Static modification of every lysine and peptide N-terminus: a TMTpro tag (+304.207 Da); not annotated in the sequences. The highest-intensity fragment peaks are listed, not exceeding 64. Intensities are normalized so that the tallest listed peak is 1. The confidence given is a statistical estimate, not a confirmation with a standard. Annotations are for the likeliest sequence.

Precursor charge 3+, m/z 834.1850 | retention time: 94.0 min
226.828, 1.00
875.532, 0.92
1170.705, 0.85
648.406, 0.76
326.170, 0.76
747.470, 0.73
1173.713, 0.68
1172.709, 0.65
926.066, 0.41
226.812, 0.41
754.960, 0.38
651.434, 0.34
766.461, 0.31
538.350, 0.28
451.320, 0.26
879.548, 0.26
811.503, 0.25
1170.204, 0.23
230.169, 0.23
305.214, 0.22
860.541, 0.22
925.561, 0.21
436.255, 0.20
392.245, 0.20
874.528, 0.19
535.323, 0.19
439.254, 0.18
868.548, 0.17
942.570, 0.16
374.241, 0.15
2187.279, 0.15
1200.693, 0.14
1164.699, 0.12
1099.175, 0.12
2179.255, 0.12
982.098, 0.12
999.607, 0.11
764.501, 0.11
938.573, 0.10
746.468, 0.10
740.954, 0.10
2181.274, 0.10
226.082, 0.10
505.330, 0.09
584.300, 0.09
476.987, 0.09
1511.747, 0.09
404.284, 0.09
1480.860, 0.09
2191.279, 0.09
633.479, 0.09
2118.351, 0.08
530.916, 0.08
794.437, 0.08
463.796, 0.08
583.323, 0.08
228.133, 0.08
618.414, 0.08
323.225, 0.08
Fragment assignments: 451.320: y1, 538.350: y2, 651.434: y3, 766.461: y4, 879.548: y5, 392.245: b1, 505.330: b2, 618.414: b3, 860.541: b5, 754.960: b8^2+, 811.503: b9^2+, 925.561: b11^2+, 982.098: b12^2+, 868.548: y10-18^2+, 305.214: intact tag, 926.066: b11^2+ M+1
Candidates, best first: {"SILEISKEILDLSK": "99%"}
Modified residues: only the fixed ones
Mass error: -0.5 ppm
Backbone bonds with an ion: 10 of 13
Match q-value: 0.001
Source protein: Dihydrolipoamide acetyltransferase component of pyruvate dehydrogenase complex (pdhC, Q6MPR6)
Location: 428-441
Organism: Bdellovibrio bacteriovorus
Measured neutral mass: 2499.533 Da
Order taken from the database: E4-I5, S6-E8

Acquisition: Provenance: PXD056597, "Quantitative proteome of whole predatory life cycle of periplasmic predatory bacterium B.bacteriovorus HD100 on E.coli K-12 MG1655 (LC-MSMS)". The sample analysed here came from Bdellovibrio bacteriovorus HD100. The sample: strain: HD100 and K-12 MG1655; material: cell pellet; genotype: wild type; medium: Ca/HEPES buffer. For digestion, trypsin was used. Mass spectrometer used: Orbitrap Fusion Lumos.